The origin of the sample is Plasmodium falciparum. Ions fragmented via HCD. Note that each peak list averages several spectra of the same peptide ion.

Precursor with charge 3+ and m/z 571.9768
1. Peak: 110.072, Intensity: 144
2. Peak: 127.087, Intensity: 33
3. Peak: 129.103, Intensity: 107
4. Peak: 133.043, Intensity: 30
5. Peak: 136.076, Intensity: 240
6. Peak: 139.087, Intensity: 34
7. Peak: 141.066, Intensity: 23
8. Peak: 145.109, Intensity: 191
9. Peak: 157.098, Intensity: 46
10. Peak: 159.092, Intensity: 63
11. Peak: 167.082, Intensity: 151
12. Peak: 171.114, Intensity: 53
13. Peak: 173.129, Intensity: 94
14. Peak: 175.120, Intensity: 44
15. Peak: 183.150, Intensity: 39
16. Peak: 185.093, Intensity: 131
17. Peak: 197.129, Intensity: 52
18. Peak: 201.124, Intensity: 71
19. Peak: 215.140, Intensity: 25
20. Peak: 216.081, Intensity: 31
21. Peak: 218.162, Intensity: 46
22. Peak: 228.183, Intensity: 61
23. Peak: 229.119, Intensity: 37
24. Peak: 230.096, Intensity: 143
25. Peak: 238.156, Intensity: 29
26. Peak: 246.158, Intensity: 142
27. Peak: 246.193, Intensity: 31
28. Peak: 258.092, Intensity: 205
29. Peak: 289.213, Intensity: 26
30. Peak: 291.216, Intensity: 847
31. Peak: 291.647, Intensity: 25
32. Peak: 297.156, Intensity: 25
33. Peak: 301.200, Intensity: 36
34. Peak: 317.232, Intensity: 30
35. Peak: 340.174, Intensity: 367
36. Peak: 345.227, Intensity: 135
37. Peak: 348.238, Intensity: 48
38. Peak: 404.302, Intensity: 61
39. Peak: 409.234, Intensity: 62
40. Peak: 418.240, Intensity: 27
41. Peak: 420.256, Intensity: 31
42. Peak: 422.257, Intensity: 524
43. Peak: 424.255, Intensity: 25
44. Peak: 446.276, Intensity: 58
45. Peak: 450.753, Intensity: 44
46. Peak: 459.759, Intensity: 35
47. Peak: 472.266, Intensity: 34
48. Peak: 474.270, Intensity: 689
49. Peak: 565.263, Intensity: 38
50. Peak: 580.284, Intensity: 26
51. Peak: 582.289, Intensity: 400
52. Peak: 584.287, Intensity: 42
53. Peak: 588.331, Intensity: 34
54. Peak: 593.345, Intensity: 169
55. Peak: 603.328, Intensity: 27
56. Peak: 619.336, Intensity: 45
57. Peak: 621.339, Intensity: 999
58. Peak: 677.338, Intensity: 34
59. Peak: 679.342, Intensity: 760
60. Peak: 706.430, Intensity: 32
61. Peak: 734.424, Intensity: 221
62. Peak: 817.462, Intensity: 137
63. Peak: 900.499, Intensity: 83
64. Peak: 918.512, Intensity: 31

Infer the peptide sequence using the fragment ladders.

With a charge of 3+, the precursor at m/z 571.9768 amounts to 1712.909 Da as a neutral molecule.

y series, read from the C-terminus, starting from water plus a proton (19.018):
y1 291.216: +272.198 = K(+144.10)
y2 422.257: +131.041 = M
y? 582.289: +160.032 = a gap (could be C + G, in either order)
y? 679.342: +97.053 = P
Whole peptide (MH+) minus the last y ion: 1034.57 = a gap, not read here

For the b series, read from the N-terminus and start from a proton (1.007):
b1 246.158: +245.151 = T with the terminal +144.10
b2 345.227: +99.069 = V
b3 474.270: +129.043 = E
b4 621.339: +147.069 = F
b5 734.424: +113.085 = L/I

From b 734.424, y 679.342 and the neutral mass: 301.16 = a gap, not read here

Reading, N- to C-terminus: [iTRAQ4plex]-TVEFL{301.16}P{160.032}MK[iTRAQ4plex] (unresolved stretches are given as masses). Mass does not tell L from I, so L stands for either.

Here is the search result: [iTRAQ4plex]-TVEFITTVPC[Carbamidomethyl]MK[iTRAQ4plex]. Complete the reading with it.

301.16: TTV, 301.164 by calculation
160.032: C[Carbamidomethyl], 160.031 by calculation
Calculated mass 1712.908 Da; observed 1712.909 Da.

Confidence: 99%
Peak assignments:
ion	m/z
imm. C(cam)	133.043
whole tag	145.109
internal-TV-CO	173.129
internal-VP	197.129
internal-TV	201.124
internal-IT	215.140
a1	218.162
internal-VE	229.119
internal-PC[Carbamidomethyl]-CO	230.096
b1	246.158
internal-PC[Carbamidomethyl]	258.092
y1	291.216
y3++	291.647
a2	317.232
y4++	340.174
b2	345.227
y2	422.257
a3	446.276
b3	474.270
y3-NH3	565.263
y3	582.289
a4	593.345
b4-H2O	603.328
b4	621.339
y4	679.342
a5	706.430
b5	734.424
b6-H2O	817.462
b7-H2O	918.512